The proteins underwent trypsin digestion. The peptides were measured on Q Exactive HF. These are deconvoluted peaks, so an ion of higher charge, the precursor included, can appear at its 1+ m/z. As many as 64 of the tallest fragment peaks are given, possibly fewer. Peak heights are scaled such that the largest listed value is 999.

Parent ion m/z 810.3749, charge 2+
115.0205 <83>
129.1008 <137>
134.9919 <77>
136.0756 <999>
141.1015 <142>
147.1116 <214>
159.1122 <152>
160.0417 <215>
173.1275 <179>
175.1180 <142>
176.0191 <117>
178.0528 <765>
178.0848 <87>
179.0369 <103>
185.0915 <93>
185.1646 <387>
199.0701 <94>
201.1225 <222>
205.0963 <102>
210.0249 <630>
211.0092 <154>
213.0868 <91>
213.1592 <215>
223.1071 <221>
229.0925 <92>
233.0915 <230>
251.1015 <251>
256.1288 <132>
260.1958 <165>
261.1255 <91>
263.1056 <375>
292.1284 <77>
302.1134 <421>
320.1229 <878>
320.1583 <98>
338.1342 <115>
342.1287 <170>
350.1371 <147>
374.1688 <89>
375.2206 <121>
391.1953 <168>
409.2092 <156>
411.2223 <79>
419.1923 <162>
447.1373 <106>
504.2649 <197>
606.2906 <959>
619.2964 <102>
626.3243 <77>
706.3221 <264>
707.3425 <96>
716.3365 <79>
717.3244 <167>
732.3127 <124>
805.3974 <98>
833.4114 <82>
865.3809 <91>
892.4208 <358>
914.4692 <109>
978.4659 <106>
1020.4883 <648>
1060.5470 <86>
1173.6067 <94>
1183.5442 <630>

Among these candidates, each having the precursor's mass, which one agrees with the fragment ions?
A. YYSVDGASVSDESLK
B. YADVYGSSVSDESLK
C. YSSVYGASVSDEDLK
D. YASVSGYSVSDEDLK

Candidate C, YSSVYGASVSDEDLK. Matched b and y ions per candidate: 2 for A, 3 for B, 12 for C and 8 for D.

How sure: 99%
What each peak is: 129.1008 y1-18 | 136.0756 Y immonium | 147.1116 y1 | 223.1071 a2 | 233.0915 b2-18 | 251.1015 b2 | 260.1958 y2 | 292.1284 YGA internal | 320.1229 b3-18 | 320.1583 VYG internal | 338.1342 b3 | 375.2206 y3 | 391.1953 VYGA internal | 419.1923 b4-18 | 447.1373 SDED internal | 504.2649 y4 | 619.2964 y5 | 706.3221 y6 | 805.3974 y7 | 892.4208 y8 | 1020.4883 y10 | 1183.5442 y11